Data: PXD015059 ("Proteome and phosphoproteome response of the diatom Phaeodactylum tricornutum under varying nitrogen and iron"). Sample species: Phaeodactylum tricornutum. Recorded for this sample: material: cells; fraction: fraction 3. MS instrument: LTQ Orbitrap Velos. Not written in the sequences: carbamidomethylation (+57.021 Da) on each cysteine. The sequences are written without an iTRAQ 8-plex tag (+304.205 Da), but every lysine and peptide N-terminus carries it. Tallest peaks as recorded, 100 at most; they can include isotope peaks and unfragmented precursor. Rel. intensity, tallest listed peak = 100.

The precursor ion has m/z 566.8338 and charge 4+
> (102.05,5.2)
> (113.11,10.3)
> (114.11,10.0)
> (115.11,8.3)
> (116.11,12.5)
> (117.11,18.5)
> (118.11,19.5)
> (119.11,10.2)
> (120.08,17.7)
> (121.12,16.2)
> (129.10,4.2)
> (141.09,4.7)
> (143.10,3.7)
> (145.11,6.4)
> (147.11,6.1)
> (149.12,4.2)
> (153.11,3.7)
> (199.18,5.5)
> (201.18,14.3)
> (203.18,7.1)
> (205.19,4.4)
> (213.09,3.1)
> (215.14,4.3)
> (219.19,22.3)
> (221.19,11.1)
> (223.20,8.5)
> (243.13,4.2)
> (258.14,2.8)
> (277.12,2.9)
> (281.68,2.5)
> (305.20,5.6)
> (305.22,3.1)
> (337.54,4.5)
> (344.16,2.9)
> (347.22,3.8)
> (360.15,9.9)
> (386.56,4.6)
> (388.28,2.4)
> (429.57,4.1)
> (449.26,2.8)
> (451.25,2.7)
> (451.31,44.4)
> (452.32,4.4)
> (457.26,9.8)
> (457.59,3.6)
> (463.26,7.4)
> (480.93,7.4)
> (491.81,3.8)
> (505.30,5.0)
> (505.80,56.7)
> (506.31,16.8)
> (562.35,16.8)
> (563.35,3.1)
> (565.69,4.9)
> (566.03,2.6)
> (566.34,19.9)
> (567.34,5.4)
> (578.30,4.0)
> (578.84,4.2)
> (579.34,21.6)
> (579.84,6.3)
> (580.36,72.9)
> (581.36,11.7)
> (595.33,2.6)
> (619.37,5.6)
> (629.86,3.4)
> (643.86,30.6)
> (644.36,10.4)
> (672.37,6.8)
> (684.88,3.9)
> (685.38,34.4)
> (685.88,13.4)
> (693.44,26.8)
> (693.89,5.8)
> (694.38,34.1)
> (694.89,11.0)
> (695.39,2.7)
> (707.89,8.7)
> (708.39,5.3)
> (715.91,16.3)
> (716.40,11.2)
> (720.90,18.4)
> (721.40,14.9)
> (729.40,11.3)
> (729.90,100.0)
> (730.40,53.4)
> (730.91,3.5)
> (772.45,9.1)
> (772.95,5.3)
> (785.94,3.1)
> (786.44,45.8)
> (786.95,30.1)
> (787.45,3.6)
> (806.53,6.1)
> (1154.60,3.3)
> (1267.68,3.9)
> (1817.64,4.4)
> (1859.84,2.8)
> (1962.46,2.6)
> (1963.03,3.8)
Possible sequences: {"SGEKFETALIEK": 0.99}
PTMs: only the fixed ones
Precursor mass error: -5.8 ppm
Bond coverage: 10 of 11
Order taken from the database: S1-G2
Annotation: 102.05 (E immonium); 113.11 (reporter ion); 114.11 (reporter ion); 115.11 (reporter ion); 116.11 (reporter ion); 117.11 (reporter ion); 118.11 (reporter ion); 119.11 (reporter ion); 121.12 (reporter ion); 215.14 (internal-IE-CO); 243.13 (internal-IE); 277.12 (internal-FE); 281.68 (y2-H2O++); 305.22 (cleaved tag); 347.22 (y3++); 449.26 (b2+); 451.31 (y1+); 452.32 (y1+ isotope); 505.80 (b4++); 506.31 (b4++ isotope); 562.35 (y2-H2O+); 563.35 (y2-H2O+ isotope); 578.30 (b3+); 579.34 (b5++); 579.84 (b5++ isotope); 580.36 (y2+); 581.36 (y2+ isotope); 619.37 (internal-GEK); 643.86 (b6++); 644.36 (b6++ isotope); 685.38 (b7-H2O++); 685.88 (b7-H2O++ isotope); 693.44 (y3+); 694.38 (b7++); 694.89 (b7++ isotope); 695.39 (b7++ 2nd isotope); 720.90 (b8-H2O++); 721.40 (b8-H2O++ isotope); 729.90 (b8++); 730.40 (b8++ isotope); 730.91 (b8++ 2nd isotope); 786.44 (b9++); 786.95 (b9++ isotope); 787.45 (b9++ 2nd isotope); 806.53 (y4+)